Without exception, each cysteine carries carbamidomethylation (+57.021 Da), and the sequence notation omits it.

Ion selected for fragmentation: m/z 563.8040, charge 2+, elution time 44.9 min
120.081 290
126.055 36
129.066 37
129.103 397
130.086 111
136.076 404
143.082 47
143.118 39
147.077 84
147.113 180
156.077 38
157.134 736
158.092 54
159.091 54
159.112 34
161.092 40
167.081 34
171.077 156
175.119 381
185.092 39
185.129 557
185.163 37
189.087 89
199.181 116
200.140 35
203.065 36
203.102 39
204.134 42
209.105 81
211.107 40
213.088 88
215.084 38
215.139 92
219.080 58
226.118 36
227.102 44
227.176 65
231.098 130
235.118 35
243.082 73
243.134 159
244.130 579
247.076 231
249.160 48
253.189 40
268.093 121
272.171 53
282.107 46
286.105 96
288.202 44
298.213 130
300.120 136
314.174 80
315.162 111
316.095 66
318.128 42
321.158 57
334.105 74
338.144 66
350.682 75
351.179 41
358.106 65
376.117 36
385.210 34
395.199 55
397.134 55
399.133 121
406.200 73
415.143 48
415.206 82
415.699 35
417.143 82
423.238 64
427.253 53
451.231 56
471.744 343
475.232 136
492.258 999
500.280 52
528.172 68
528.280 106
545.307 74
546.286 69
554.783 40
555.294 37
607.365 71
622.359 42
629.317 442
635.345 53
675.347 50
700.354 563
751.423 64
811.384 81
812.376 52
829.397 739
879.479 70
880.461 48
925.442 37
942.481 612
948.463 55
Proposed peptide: ALLEAHPGYR - 99%
Chemical formula: C51H79N15O14; Calculated monoisotopic mass: 1125.5931 Da; Intensity explained: 58%; Bond coverage: 6 of 9; Source protein: Protein N-terminal asparagine amidohydrolase (A0A8R2GD00); Location: 19-28; Neutral mass: 1125.593 Da; Stretches of unproven order: A1-L2, P7-Y9
Fragment ions: immonium Y = 136.076 | a2 = 157.134 | y1-NH3 = 158.092 | y1 = 175.119 | b2 = 185.129 | internal-LL-CO = 199.181 | internal-AH = 209.105 | internal-LE-CO = 215.139 | internal-LL = 227.176 | internal-HP = 235.118 | internal-LE = 243.134 | b3 = 298.213 | internal-LEA = 314.174 | y5++ = 315.162 | y2-NH3 = 321.158 | internal-EAH = 338.144 | y6++ = 350.682 | y7-H2O++ = 406.200 | y7++ = 415.206 | b4 = 427.253 | internal-LEAH = 451.231 | y8++ = 471.744 | y4-NH3 = 475.232 | y4 = 492.258 | precursor-NH3++ = 555.294 | y5 = 629.317 | y6 = 700.354 | y7-H2O = 811.384 | y7-NH3 = 812.376 | y7 = 829.397 | y8 = 942.481

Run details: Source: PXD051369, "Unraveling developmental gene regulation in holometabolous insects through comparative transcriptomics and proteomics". This one is from Bombyx mori. Conditions of this sample: material: whole animal; time: pupa, day 3 post-pupation; stage: pupa. Digestion protease: trypsin. Note that the data were acquired on Orbitrap Exploris 480 with HCD fragmentation.